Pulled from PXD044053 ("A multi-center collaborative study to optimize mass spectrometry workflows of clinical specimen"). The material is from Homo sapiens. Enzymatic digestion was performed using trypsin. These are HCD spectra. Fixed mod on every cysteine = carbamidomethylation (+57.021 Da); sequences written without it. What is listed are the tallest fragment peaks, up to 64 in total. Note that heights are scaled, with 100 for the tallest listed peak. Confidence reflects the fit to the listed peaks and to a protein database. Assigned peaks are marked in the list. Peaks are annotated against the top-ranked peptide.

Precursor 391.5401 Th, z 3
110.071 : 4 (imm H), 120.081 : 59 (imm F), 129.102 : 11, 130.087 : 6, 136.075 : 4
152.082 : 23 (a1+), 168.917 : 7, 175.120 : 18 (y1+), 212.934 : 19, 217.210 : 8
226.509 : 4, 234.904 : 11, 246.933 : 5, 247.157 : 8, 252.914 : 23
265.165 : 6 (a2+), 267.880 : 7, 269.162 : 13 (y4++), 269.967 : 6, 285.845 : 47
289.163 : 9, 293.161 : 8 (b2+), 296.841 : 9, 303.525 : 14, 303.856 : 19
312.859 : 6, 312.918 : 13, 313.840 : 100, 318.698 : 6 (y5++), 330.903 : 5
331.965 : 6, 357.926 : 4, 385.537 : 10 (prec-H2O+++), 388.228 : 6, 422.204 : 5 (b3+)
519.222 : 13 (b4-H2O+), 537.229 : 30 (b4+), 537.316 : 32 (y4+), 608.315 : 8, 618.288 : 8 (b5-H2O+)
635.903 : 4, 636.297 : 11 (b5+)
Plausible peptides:
- [Acetyl]-HLEDVFSKR | fairly confident, 85%
Modified residues: acetylation on the N-terminus
Formula: C52H81N15O16
Precursor error: -0.1 ppm
Bonds covered: 5 of 8
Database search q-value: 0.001
Precursor neutral mass: 1171.598 Da